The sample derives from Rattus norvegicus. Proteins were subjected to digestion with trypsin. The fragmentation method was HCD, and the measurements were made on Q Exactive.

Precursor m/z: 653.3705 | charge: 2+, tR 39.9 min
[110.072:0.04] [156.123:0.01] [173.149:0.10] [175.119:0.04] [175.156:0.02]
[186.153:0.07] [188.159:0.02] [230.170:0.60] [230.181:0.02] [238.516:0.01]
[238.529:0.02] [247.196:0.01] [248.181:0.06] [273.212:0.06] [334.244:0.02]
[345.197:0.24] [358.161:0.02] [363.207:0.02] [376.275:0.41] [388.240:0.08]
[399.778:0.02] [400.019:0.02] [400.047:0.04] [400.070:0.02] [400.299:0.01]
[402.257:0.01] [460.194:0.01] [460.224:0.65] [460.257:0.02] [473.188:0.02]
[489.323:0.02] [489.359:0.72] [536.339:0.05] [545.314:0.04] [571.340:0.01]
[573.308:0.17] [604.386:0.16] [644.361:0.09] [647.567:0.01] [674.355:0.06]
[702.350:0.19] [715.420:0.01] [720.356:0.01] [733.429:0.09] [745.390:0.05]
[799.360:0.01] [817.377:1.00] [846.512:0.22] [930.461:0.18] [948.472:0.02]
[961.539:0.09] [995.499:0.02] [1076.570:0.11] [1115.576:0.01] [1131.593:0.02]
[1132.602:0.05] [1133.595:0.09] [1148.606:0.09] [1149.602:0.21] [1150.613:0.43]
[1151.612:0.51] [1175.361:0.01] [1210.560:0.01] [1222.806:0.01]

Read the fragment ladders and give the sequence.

The precursor m/z of 653.3705 at charge 2+ translates to a neutral mass of 1304.726 Da.

y ladder (C-terminus first), start = water + proton (19.018):
y1 376.275: +357.257 = K(+229.16)
y2 489.359: +113.084 = L/I
y3 604.386: +115.027 = D
y4 733.429: +129.043 = E
y5 846.512: +113.083 = L/I
y6 961.539: +115.027 = D
Step from the final y ion to the whole peptide (MH+): 344.19 = D with the terminal +229.16

b series, read from the N-terminus, beginning at a proton (1.007):
b1 345.197: +344.190 = D with the terminal +229.16
b2 460.224: +115.027 = D
b3 573.308: +113.084 = L/I
b4 702.350: +129.042 = E
b5 817.377: +115.027 = D
b6 930.461: +113.084 = L/I
MH+ - H2O - last b ion: 357.26 = K(+229.16)

Peptide match [TMT6plex]-DDLEDIK[TMT6plex]; calc. mass 1304.723 Da. The mass differences alone cannot distinguish L from I.

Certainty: confident
Explained peaks: 230.170 cleaved tag | 345.197 b1+ | 358.161 int. DLE | 376.275 y1+ | 460.224 b2+ | 473.188 int. DLED | 489.359 y2+ | 545.314 a3+ | 573.308 b3+ | 604.386 y3+ | 644.361 p-H2O++ | 674.355 a4+ | 702.350 b4+ | 715.420 y4-H2O+ | 733.429 y4+ | 799.360 b5-H2O+ | 817.377 b5+ | 846.512 y5+ | 930.461 b6+ | 961.539 y6+